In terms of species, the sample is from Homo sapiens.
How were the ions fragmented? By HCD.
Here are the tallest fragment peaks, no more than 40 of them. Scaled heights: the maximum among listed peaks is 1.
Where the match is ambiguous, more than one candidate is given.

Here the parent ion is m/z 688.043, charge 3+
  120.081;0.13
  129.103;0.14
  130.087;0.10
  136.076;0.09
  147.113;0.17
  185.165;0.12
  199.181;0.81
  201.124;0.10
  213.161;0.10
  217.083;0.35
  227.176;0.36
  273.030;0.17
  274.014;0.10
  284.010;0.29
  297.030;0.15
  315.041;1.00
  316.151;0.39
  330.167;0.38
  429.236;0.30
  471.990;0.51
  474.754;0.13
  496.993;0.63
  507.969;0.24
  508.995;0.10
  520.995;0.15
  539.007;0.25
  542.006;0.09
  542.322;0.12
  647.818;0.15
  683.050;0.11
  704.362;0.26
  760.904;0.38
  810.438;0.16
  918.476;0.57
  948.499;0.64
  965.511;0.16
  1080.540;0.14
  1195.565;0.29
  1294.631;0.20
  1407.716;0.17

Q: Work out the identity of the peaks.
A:
- 147.113: y1 +K
- 965.511: y8
- 1080.540: y9 +D
- 1195.565: y10 +D
- 1294.631: y11 +V
- 647.818: y11++
- 1407.716: y12 +L
- 704.362: y12++
- 760.904: y13++ +I
- 810.438: y14++ +V
- 918.476: y16++ +SE
- 227.176: b2 +LL
- 542.322: b5 +SEV
- 129.103: y1-H2O
- 130.087: y1-NH3
- 199.181: a2
- 316.151: int. SEV
- 330.167: int. LSE
- 429.236: int. LSEV
- 120.081: imm F

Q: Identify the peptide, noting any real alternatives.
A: LLSEVILVDDASERDFLK
Probability correct: 99%
Alternatives: none found

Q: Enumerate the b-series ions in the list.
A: b2 and b5.

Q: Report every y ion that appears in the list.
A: y1, y8, y9, y10, y11, y12, y13, y14 and y16.